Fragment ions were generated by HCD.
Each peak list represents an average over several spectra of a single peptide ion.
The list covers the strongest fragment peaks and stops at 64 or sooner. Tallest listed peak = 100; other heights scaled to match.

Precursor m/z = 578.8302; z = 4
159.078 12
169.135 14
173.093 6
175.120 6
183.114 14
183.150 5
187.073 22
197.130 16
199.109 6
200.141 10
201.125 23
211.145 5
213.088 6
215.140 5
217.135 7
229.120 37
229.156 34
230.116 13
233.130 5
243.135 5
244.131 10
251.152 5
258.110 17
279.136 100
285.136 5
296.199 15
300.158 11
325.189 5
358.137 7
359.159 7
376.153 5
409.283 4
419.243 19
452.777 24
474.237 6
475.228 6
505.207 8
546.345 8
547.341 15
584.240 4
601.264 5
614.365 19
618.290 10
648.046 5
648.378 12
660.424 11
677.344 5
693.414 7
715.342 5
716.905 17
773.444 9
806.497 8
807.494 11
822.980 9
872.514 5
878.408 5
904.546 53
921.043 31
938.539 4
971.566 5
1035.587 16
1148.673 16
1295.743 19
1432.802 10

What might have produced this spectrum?
IDAATPVVLHFLMPFIKPFR [99%]

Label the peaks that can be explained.
- internal DA-CO, 159.078
- internal PV-CO, 169.135
- internal AT, 173.093
- y1, 175.120
- internal DA, 187.073
- internal PV, 197.130
- internal TP, 199.109
- a2, 201.125
- b2, 229.120
- internal AAT, 244.131
- internal LH, 251.152
- internal DAA, 258.110
- internal HF, 285.136
- internal PVV, 296.199
- b3, 300.158
- internal DAAT, 359.159
- internal PVVL, 409.283
- y3, 419.243
- y7(2+), 452.777
- internal PVVLH, 546.345
- y4, 547.341
- y15(3+), 614.365
- y16(3+), 648.046
- y10(2+), 648.378
- y5, 660.424
- internal PVVLHF, 693.414
- y11(2+), 716.905
- y12(2+), 773.444
- y6, 807.494
- y13(2+), 822.980
- y14(2+), 872.514
- y7, 904.546
- y15(2+), 921.043
- b17-H2O(2+), 938.539
- y16(2+), 971.566
- y8, 1035.587
- y9, 1148.673
- y10, 1295.743
- y11, 1432.802

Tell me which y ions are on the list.
y1, y3, y4, y5, y6, y7, y8, y9, y10, y11, y12, y13, y14, y15 and y16.

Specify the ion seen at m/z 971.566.
The peak at m/z 971.566 comes from y16(2+), that is, the last 16 residues (TPVVLHFLMPFIKPFR), charge 2+.

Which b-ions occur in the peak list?
b2 and b3.